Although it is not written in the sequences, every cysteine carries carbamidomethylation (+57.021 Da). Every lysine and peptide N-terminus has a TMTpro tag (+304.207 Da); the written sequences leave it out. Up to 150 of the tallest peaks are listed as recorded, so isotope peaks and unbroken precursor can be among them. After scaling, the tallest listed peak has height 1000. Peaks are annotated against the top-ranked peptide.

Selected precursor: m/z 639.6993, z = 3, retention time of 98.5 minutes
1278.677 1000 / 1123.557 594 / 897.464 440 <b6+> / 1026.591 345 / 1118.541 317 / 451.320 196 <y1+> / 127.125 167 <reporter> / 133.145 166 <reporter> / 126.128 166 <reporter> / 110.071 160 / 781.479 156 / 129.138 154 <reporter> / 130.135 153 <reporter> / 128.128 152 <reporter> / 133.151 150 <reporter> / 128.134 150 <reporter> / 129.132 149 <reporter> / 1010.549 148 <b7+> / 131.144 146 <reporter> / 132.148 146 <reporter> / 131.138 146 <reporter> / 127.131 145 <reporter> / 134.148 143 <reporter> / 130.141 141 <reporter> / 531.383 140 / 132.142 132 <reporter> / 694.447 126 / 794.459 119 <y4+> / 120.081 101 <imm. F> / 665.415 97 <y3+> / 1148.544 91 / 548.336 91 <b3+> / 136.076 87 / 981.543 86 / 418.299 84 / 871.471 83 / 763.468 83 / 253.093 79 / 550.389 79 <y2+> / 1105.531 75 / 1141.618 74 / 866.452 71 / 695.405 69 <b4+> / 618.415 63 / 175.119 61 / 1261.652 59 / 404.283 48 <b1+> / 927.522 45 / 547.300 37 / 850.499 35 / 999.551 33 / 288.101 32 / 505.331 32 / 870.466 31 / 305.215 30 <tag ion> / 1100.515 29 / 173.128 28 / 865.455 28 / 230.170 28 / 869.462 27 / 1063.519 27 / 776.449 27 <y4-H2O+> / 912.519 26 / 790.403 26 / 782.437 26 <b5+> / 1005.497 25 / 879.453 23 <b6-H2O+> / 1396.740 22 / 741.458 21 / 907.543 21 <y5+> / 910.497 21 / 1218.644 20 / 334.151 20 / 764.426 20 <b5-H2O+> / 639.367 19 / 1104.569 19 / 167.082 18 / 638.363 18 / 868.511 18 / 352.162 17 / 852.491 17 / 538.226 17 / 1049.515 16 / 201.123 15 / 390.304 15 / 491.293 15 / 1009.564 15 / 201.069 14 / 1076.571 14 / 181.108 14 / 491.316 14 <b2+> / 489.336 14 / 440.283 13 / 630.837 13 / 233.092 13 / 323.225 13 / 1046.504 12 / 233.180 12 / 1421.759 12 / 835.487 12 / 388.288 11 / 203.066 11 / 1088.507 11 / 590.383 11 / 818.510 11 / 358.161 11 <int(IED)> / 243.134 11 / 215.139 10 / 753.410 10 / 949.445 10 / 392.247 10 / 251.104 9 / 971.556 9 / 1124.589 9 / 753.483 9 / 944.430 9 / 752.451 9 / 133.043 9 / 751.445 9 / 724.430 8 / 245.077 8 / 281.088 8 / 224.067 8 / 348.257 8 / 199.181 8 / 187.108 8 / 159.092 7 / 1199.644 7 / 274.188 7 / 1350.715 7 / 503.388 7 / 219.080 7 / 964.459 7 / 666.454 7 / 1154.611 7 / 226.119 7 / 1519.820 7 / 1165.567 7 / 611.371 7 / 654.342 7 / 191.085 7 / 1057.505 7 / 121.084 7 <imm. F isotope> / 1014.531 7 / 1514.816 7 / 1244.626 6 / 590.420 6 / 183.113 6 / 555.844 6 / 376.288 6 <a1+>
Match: VSGFSDLIEDVK
Match probability: 0.99
Alternative assignments: n/a
PTMs: only the fixed ones; Mass error: +0.5 ppm; Cleavages seen: 11 of 11; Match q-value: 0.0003; Measured neutral mass: 1916.076 Da

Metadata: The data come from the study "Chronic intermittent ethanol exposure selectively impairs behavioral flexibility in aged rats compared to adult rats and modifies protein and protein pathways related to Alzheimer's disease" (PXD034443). The sample was obtained from Rattus norvegicus. The sample: material: hippocampus; time: young adult (8 weeks old at start); tmt mix: ethanol gavage and water gavage rats; fraction: 2. The proteins were cleaved with trypsin. Mass spectrometer: Q Exactive HF.